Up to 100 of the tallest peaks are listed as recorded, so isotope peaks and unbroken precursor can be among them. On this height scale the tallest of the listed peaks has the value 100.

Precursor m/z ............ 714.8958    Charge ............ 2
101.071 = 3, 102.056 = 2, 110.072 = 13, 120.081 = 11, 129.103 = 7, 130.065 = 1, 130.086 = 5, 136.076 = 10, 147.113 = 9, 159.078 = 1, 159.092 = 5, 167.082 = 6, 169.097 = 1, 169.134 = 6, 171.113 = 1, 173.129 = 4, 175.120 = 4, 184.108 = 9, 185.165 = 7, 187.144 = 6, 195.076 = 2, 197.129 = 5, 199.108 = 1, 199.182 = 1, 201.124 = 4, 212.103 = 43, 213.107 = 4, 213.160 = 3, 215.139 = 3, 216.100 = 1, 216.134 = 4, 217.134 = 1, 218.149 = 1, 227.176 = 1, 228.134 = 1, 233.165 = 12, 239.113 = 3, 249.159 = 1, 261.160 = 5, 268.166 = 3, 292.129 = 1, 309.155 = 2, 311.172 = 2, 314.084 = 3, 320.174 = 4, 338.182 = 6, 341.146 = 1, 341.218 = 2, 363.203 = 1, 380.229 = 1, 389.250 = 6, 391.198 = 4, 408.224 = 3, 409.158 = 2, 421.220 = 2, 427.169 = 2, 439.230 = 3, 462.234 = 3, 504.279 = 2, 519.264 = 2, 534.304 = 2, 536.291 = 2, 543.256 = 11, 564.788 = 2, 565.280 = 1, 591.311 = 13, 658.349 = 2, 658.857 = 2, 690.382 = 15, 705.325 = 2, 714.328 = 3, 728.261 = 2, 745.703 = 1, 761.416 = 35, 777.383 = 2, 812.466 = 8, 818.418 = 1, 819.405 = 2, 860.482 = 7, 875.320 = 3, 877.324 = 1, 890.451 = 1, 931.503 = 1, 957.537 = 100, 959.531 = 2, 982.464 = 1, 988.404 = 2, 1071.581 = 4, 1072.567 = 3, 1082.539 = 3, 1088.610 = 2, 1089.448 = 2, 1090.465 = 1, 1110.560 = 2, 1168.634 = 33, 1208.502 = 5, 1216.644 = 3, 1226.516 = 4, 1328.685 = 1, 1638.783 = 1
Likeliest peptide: IFPNPVAVSDITR
ID confidence: very high
Modifications: none
Chemical formula: C65H105N17O19
Calculated monoisotopic mass: 1427.7773 Da
Precursor mass error: -0.2 ppm
Explained intensity: 62%
Bonds covered: 11 of 12
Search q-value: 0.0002
Species: Trypanosoma brucei
Observed mass: 1427.777 Da
Ion assignments: 957.537: y9 | 212.103: PN internal | 761.416: y7 | 1168.634: y11 | 690.382: y6 | 591.311: y5 | 233.165: a2 | 120.081: immonium F | 184.108: PN-CO internal | 860.482: y8 | 389.250: y3 | 169.134: PV-CO internal | 187.144: IT-CO internal | 197.129: PV internal | 261.160: b2 | 175.120: y1 | 1071.581: y10 | 213.107: PN internal 13C | 268.166: PVA internal | 215.139: IT internal | 408.224: PNPV internal | 309.155: PNP internal | 658.349: y12++ | 311.172: NPV internal | 536.291: y10++ | 658.857: y12++ 13C | 504.279: y4 | 171.113: VA internal

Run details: Species sampled: Trypanosoma brucei. Experimental condition: material: cells; time: bloodstream form. Enzyme: trypsin. Mass spectrometer used: Q Exactive. Multiply charged fragments may be listed at their singly charged m/z, since the data were charge-deconvoluted.